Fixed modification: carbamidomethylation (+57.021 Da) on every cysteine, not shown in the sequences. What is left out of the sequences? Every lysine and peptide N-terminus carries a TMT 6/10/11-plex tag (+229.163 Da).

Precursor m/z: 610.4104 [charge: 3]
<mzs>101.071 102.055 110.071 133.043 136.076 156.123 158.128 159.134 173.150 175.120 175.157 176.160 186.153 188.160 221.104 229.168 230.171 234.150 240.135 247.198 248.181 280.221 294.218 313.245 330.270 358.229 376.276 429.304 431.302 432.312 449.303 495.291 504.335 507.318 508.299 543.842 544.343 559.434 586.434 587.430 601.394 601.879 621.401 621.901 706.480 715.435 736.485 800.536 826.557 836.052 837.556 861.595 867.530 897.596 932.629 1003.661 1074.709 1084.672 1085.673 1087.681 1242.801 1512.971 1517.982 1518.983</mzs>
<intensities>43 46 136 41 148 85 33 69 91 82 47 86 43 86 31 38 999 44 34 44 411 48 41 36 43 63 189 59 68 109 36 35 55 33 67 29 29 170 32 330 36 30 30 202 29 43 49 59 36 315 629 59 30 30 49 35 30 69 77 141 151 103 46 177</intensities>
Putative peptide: KPAAAAGAKK
Reliability: 99%
Other contenders: n/a
Modified residues: only the fixed ones
Intensity explained: 37%
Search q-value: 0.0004
Peak labels: intact tag 230.171; int. PAA 240.135; b1++ 294.218; y1 376.276; y4++ 431.302; b5++ 449.303; a1 559.434; b1 587.430; y9++ 621.901; b4 826.557; y4 861.595; b5 897.596; y5 932.629; y6 1003.661; y7 1074.709; y9 1242.801

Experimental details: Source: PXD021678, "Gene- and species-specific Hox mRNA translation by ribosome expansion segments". Taxon: Mus musculus. The study asks how a stem-loop in the 5' UTR of mouse Hoxa9 mRNA recruits ribosomes through rRNA expansion segment ES9S. RNA-protein complexes were pulled down with 4xS1m-aptamer fusion RNAs (Hoxa9 elements P3 and P4 in C3H/10T1/2 cell lysate; Hoxa9 IRES180 and an unrelated viral IRES in E11.5 embryo lysate) against an aptamer-only control, and quantified by TMT 6plex. Conditions of this sample: strain: C3H/10T1/2; material: cell lysate; extract: 4xS1m aptamer RNA pulldown, RNase A eluate. The sample was digested using trypsin. How were the spectra acquired? On LTQ Orbitrap Elite, using HCD.